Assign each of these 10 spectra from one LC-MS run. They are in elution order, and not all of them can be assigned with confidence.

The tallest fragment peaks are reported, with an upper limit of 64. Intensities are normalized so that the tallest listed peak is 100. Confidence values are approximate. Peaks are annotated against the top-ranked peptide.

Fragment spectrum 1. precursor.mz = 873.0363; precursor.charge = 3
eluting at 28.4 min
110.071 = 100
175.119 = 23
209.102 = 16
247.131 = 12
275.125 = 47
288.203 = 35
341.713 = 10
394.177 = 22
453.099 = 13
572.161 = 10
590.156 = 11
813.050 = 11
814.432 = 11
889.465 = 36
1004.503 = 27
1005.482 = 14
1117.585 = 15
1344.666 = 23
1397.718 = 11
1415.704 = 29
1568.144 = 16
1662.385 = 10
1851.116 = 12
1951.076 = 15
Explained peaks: none
ID: no reliable match

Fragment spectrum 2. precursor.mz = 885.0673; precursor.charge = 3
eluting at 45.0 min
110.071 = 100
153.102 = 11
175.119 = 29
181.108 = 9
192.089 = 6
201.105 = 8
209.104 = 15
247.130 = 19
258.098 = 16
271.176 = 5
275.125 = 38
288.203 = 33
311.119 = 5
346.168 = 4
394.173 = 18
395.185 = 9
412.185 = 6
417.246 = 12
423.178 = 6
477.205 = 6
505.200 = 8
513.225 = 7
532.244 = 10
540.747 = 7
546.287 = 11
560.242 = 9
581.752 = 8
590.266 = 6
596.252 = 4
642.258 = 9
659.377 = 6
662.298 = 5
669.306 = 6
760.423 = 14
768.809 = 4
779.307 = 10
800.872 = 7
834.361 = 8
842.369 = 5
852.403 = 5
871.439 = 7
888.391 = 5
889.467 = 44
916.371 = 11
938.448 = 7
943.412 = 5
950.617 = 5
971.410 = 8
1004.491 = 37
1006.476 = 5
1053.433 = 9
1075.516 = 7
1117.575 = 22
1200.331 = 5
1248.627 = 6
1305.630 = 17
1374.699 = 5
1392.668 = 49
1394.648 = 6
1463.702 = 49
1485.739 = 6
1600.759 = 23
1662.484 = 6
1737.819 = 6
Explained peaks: none
ID: not identified

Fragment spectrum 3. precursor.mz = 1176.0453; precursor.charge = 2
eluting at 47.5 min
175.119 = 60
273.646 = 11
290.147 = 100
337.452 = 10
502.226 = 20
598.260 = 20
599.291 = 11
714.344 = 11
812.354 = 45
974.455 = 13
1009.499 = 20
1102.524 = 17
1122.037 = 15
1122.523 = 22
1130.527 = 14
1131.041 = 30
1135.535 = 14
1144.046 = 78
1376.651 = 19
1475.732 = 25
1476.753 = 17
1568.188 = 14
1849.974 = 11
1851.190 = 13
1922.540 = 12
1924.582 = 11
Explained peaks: 175.119 = y1 +R, 290.147 = y2 +D, 502.226 = y4 +PD, 974.455 = y10, 1475.732 = y15, 1009.499 = y20²⁺, 1102.524 = y22²⁺ +AD, 598.260 = b6-CH4SO, 812.354 = b8-CH4SO, 1144.046 = precursor-CH4SO²⁺
ID: M(+15.99)ADRGDVDVTVTTGGTGVTPDDR
Assignment confidence: 0.90

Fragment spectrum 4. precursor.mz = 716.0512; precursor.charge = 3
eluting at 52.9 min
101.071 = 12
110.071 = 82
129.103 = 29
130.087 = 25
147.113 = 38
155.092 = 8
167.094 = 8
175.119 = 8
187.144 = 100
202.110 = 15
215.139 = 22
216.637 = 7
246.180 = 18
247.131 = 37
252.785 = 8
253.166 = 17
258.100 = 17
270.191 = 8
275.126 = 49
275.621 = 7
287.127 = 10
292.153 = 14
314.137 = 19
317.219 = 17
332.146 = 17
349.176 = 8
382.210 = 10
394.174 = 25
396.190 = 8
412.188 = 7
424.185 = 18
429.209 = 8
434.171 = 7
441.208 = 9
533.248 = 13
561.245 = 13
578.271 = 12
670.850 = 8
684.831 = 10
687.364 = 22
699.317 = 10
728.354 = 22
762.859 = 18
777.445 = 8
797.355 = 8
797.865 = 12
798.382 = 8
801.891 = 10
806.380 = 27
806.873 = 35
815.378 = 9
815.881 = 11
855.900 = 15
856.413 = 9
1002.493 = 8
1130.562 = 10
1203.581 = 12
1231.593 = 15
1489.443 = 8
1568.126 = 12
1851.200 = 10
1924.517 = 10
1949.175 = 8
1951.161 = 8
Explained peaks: none
ID: unassigned

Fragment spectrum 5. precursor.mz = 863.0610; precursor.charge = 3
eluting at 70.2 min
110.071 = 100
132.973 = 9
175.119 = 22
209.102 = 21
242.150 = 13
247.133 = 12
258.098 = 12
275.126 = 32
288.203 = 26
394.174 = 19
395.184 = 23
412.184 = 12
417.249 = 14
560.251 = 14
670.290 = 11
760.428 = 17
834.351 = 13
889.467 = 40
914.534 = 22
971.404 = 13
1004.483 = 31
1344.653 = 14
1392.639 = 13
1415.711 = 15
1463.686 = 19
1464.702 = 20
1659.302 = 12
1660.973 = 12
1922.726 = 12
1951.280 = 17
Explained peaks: none
ID: unidentified

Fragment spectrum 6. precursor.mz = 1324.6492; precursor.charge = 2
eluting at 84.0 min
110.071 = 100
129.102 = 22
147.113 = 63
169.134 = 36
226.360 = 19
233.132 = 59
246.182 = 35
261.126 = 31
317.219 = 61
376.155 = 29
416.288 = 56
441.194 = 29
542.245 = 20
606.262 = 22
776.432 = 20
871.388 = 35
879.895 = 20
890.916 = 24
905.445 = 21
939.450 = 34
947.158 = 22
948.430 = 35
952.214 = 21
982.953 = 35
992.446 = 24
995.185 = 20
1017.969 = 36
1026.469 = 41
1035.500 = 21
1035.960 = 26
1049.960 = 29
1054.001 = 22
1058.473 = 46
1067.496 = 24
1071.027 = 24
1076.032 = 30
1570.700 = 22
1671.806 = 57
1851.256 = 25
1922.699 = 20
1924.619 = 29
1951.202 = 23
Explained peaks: 147.113 = y1 +K, 246.182 = y2 +V, 317.219 = y3 +A, 416.288 = y4 +V, 261.126 = b2 +M(+15.99)I, 376.155 = b3 +D, 129.102 = y1-H2O, 542.245 = b5-CH4SO, 1671.806 = b14-CH4SO, 1058.473 = b18-H2O²⁺, 233.132 = a2, 110.071 = imm(H)
ID: M(+15.99)IDETIEEIREMQTHSSSVVAVK
Assignment confidence: 0.90

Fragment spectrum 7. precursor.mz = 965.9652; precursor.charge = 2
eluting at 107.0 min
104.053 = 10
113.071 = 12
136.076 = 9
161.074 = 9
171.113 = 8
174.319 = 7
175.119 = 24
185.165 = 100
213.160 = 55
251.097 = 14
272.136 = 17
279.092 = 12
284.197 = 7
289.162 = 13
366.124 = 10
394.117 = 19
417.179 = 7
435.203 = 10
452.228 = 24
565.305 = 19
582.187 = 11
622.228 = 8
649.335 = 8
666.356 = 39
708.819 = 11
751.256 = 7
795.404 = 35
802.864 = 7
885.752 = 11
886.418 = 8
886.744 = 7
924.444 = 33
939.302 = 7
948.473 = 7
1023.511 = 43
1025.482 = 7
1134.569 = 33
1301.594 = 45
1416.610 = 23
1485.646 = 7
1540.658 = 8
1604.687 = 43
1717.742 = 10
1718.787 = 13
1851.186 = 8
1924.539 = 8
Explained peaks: none
ID: unidentified

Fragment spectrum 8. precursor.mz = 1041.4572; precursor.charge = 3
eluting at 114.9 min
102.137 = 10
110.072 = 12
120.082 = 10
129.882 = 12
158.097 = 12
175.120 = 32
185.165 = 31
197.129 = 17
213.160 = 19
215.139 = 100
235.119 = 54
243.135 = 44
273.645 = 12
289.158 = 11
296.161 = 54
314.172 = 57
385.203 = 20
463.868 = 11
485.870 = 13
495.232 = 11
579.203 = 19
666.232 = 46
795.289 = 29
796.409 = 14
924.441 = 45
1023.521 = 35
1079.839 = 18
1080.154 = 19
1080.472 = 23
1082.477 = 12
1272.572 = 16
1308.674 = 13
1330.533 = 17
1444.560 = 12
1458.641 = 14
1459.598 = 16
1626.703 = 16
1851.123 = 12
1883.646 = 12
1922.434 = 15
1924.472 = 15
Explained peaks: none
ID: unknown

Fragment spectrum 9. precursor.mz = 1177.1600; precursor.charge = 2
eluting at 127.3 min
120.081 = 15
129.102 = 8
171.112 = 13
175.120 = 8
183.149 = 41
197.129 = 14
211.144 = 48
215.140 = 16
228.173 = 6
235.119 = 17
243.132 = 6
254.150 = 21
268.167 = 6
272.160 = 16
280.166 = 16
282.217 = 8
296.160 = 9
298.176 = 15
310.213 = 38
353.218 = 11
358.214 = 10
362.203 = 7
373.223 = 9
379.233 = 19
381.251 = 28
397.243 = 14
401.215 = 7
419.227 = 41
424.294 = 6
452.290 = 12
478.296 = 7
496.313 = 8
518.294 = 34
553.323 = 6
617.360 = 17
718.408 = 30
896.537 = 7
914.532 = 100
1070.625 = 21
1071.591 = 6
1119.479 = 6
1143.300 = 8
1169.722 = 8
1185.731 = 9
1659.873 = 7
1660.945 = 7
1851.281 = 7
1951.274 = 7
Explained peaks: 362.203 = y4, 518.294 = y6 +VG, 617.360 = y7 +V, 718.408 = y8 +T, 914.532 = y10 +PV, 1070.625 = y12 +GV, 171.112 = b2 +IG, 272.160 = b3 +T, 419.227 = b4 +F, 129.102 = y1-H2O, 254.150 = b3-H2O, 401.215 = b4-H2O, 183.149 = int. PL-CO, 197.129 = int. VP, 211.144 = int. PL, 280.166 = int. PVT-H2O, 298.176 = int. PVT, 310.213 = int. PLV, 353.218 = int. VGVP, 358.214 = int. FPL, 381.251 = int. PLVA, 397.243 = int. VPVT, 496.313 = int. PVTVV, 120.081 = imm(F)
ID: IGTFPLVAAANEVGVPVTVVGSGAK
Assignment confidence: 0.90

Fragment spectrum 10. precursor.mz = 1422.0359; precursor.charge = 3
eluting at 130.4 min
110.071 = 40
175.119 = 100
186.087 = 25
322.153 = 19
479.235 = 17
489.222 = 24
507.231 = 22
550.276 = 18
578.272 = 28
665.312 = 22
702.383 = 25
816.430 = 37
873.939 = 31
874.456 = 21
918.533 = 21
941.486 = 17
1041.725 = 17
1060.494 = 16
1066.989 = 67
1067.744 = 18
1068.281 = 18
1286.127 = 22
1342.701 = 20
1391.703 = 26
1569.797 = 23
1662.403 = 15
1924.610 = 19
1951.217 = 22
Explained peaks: 175.119 = y1 +R, 918.533 = y8, 702.383 = y12²⁺, 816.430 = y14²⁺ +LD, 873.939 = y15²⁺ +D, 1391.703 = y25²⁺, 1569.797 = y28²⁺ +LQD, 186.087 = b2 +AN, 507.231 = b5 +PSH, 578.272 = b6 +A, 665.312 = b7 +S, 489.222 = b5-H2O, 550.276 = a6, 322.153 = int. PSH, 110.071 = imm(H)
ID: ANPSHASLYNALQDVLHSVQGEADDLDEARELTLSTIDR
Assignment confidence: 0.90

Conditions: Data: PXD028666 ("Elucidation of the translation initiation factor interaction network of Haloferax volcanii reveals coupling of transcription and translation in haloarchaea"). The analysed material came from Haloferax volcanii. Nickel-chelating Sepharose affinity eluates dialyzed, trypsin digested, C18 desalted; nanoLC on 50 cm C18 column, Orbitrap Velos Pro, data-dependent CID or HCD MS/MS; Proteome Discoverer SEQUEST search. Sample conditions: material: cytoplasmic extract, nickel affinity eluate; extract: His6-tag co-affinity isolation, tryptic digest. The protease here was trypsin. These are HCD spectra acquired on LTQ Orbitrap Velos.